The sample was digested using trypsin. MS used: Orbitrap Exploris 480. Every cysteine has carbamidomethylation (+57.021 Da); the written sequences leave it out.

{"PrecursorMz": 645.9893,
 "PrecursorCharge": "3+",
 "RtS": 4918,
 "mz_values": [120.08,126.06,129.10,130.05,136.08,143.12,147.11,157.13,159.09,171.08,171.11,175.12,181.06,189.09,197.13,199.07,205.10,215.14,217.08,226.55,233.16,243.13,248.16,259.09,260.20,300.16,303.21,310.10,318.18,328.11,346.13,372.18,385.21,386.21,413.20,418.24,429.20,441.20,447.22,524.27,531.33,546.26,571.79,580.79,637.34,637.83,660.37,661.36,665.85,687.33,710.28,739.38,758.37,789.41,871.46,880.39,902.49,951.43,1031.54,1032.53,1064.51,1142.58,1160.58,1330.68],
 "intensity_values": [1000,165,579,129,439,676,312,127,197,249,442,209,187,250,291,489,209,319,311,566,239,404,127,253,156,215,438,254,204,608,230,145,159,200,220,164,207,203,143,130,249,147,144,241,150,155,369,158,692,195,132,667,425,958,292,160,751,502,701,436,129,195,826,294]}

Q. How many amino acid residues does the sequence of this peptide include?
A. 16 residues long.

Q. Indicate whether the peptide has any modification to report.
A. Negative.

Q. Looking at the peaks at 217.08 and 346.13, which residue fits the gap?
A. The peaks are 129.05 apart, matching glutamate (E) with residue mass 129.04.

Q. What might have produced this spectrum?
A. ESEIFGIEEIEEIDRK
How sure: confident
Could also be: none

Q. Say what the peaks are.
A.
120.08  imm F
789.41  y6
1160.58  y9
902.49  y7
1031.54  y8
665.85  y11²⁺
143.12  internal GI-CO
739.38  y12²⁺
328.11  b3-H2O
129.10  y1-H2O
199.07  b2-H2O
171.11  internal GI
303.21  y2
758.37  b7-H2O
243.13  internal EI
660.37  y5
215.14  internal EI-CO
147.11  y1
217.08  b2
1330.68  y11
259.09  internal EE
189.09  a2
531.33  y4
580.79  y9²⁺
346.13  b3
300.16  internal GIE
205.10  internal FG
318.18  internal IFG
441.20  b4-H2O
1142.58  y9-H2O
418.24  y3
637.83  y10²⁺ iso1
637.34  y10²⁺
571.79  y9-H2O²⁺
447.22  internal EIFG
Apparently also in the isolation window: NGEHASNLGALIAYEFTK, charge 3, m/z 645.66; its peaks: y2 248.16, y4 524.27, y5 687.33, b7 710.28, y7 871.46, b9 880.39, b10 951.43, b11 1064.51